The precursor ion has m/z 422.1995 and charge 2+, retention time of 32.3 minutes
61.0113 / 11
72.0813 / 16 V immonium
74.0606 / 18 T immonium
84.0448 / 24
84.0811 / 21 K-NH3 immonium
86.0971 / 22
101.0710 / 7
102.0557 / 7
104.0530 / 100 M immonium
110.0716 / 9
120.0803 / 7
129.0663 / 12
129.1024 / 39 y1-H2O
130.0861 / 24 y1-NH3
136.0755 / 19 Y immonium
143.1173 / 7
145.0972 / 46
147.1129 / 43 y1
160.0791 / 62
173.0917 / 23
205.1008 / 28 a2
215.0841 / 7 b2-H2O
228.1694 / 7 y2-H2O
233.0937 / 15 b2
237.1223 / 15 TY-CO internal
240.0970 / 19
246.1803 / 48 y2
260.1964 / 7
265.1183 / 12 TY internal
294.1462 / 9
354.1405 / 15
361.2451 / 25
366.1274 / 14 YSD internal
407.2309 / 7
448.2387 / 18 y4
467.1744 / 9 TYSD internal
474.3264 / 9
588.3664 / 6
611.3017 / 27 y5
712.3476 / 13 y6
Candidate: MTYSDVK
Confidence: almost certain
PTMs: none | Elemental formula: C36H58N8O13S | Calculated mass: 842.3844 Da | Bond coverage: 5 of 6 | Species: Bacillus atrophaeus | Precursor neutral mass: 842.384 Da | Order not shown by the fragments: S4-D5

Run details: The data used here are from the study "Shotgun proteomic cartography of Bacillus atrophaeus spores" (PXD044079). Organism(s): Bacillus atrophaeus ATCC 9372. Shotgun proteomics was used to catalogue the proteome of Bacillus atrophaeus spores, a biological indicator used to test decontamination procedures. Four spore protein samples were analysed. Protein digestion was performed with trypsin. Note that the instrument was Q Exactive HF.